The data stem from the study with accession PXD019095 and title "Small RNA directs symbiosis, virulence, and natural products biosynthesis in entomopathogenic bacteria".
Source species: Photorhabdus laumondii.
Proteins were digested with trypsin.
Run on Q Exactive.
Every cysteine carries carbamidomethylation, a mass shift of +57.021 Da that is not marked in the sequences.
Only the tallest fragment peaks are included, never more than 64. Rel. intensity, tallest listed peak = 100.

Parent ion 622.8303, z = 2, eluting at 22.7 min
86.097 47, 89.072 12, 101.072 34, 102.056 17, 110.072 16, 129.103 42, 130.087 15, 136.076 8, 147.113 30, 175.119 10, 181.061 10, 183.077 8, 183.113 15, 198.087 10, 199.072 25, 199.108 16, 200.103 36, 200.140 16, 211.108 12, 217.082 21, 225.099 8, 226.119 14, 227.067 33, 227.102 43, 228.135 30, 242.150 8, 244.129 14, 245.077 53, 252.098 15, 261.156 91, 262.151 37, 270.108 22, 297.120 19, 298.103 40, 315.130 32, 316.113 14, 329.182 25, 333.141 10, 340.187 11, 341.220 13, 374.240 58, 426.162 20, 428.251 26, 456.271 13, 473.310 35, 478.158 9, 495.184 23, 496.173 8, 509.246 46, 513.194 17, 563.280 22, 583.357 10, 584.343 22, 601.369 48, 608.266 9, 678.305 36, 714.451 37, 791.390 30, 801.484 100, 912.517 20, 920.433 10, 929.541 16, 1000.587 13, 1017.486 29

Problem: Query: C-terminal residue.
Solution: Lysine, written K.

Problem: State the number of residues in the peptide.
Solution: 11 amino acid residues.

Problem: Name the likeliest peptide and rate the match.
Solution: EDAQSIQVINK
Estimated confidence: secure

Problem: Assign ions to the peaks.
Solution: {"immonium L/I": 86.097, "immonium Q": 101.072, "a1": 102.056, "y1-H2O": 129.103, "y1-NH3": 130.087, "y1": 147.113, "internal-AQ": 200.103, "internal-QV-CO": 200.140, "a2": 217.082, "b2-H2O": 227.067, "internal-QV": 228.135, "internal-IQ": 242.150, "y2-NH3": 244.129, "b2": 245.077, "y2": 261.156, "b3-H2O": 298.103, "internal-DAQ": 315.130, "b3": 316.113, "internal-QSI": 329.182, "internal-IQV": 341.220, "y3": 374.240, "b4-H2O": 426.162, "internal-SIQV": 428.251, "y4": 473.310, "b5-H2O": 513.194, "y5-NH3": 584.343, "y5": 601.369, "y6": 714.451, "y7": 801.484, "y8-NH3": 912.517, "y8": 929.541, "y9": 1000.587}